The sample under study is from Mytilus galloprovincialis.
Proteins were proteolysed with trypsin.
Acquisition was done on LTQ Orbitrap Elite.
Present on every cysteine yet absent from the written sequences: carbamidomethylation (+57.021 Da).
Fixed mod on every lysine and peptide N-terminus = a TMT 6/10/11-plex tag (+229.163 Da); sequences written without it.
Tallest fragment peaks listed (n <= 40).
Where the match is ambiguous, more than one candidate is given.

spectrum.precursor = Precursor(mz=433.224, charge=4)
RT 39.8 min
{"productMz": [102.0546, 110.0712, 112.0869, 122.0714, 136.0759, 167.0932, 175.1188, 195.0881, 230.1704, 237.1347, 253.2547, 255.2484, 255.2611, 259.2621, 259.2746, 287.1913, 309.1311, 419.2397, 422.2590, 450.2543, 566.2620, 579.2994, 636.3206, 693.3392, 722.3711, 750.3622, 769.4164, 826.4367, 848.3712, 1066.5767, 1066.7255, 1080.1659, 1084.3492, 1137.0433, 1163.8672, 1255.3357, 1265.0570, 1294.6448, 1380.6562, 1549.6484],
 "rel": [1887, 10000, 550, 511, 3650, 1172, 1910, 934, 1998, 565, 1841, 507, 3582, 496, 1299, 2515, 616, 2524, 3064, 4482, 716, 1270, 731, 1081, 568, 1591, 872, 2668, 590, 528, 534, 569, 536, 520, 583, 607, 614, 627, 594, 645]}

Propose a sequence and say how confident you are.
GYEGGGHGGGPRPFR [99%]

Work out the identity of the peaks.
  110.0712 immonium H
  450.2543 b2
  136.0759 immonium Y
  422.2590 a2
  826.4367 y8-NH3
  419.2397 y3
  287.1913 b1
  230.1704 cleaved tag
  175.1188 y1
  102.0546 immonium E
  750.3622 b6
  579.2994 b3
  167.0932 internal GH-CO
  693.3392 b5
  195.0881 internal GH
  769.4164 y7-NH3
  636.3206 b4
  309.1311 internal GGGH
  722.3711 a6
  112.0869 immonium R-NH3

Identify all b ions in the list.
b1, b2, b3, b4, b5 and b6.

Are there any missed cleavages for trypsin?
None present.

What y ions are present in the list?
y1 and y3.